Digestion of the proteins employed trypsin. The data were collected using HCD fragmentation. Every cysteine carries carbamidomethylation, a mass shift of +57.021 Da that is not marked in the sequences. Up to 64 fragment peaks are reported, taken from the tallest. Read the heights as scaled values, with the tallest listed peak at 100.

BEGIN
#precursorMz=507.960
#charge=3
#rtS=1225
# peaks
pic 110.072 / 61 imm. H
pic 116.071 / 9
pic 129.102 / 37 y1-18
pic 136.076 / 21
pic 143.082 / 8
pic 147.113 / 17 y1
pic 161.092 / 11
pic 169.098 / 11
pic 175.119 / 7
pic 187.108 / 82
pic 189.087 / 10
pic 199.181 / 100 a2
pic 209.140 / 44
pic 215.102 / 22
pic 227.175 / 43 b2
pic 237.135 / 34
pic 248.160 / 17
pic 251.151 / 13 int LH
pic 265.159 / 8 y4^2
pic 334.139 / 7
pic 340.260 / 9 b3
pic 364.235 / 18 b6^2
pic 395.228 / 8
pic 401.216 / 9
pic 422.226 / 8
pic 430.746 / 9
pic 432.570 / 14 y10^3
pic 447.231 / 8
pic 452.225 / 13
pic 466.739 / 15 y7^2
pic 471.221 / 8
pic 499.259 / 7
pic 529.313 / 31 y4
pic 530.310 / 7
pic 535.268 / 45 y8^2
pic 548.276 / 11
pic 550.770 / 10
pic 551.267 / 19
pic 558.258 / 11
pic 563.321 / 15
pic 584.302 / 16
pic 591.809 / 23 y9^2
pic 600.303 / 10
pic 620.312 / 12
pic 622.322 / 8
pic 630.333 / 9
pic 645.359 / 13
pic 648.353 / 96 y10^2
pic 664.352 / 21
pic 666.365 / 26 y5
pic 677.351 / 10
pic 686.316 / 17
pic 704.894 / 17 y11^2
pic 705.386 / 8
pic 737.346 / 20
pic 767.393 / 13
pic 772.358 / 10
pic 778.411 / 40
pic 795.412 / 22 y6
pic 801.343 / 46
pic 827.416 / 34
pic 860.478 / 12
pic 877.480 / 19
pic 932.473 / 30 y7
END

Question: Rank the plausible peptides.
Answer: LILLHHEHPERK (firm, 99%)